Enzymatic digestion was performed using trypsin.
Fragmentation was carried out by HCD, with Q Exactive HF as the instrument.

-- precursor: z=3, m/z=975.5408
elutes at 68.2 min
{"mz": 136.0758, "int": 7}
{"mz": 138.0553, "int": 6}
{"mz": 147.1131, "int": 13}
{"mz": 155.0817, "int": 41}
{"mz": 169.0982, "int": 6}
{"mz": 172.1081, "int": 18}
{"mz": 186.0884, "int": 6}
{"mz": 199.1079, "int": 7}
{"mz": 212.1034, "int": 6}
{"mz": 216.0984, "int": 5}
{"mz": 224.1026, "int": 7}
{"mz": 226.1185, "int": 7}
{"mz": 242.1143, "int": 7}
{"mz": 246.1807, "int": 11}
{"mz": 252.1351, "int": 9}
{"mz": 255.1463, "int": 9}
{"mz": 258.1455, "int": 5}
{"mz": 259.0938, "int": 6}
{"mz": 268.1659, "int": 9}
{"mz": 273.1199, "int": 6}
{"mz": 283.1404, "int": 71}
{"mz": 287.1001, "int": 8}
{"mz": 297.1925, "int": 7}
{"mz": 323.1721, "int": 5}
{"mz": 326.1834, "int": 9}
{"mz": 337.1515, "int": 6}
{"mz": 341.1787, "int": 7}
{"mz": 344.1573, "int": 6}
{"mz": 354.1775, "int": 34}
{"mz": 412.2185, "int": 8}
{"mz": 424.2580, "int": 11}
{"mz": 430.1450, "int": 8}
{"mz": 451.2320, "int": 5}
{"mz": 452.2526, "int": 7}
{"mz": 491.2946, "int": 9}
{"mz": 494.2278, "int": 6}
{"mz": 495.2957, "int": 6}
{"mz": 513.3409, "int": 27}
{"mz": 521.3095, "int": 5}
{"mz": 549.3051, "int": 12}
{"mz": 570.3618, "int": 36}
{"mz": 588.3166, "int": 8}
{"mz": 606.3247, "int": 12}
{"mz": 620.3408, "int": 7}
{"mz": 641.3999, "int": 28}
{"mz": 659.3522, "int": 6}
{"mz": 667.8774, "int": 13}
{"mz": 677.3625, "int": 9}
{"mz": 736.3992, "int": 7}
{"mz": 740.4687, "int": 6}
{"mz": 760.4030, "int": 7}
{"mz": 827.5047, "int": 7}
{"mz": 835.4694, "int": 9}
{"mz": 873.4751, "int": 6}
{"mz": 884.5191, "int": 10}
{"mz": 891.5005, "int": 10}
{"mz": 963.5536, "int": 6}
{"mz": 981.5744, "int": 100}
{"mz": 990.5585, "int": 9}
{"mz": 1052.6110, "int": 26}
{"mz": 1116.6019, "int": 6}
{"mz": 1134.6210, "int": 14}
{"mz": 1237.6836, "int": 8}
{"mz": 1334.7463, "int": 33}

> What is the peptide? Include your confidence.
GPPPSGIATLVSGIAGGGTPGQAPGSVAGPGLVK
Confidence in the match: confident

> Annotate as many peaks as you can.
147.1131 (y1); 246.1807 (y2); 513.3409 (y5); 570.3618 (y6); 641.3999 (y7); 740.4687 (y8); 827.5047 (y9); 884.5191 (y10); 981.5744 (y11); 491.2946 (y11 2+); 1052.6110 (y12); 1237.6836 (y14); 1334.7463 (y15); 667.8774 (y15 2+); 155.0817 (b2); 252.1351 (b3); 606.3247 (b7); 677.3625 (b8); 891.5005 (b10); 990.5585 (b11); 1134.6210 (b13); 588.3166 (b7-H2O); 659.3522 (b8-H2O); 760.4030 (b9-H2O); 1116.6019 (b13-H2O); 169.0982 (internal AP); 186.0884 (internal GQ); 199.1079 (internal TP); 212.1034 (internal GPG); 216.0984 (internal GGT); 224.1026 (internal PSG-H2O); 226.1185 (internal APG); 242.1143 (internal PSG); 258.1455 (internal SGI); 268.1659 (internal PGL); 273.1199 (internal GGGT); 283.1404 (internal PGQ); 354.1775 (internal PGQA); 412.2185 (internal PGSVA); 451.2320 (internal PGQAP); 452.2526 (internal PPSGI); 549.3051 (internal PPPSGI)

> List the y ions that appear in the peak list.
y1, y2, y5, y6, y7, y8, y9, y10, y11, y12, y14 and y15.

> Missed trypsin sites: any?
No site was missed.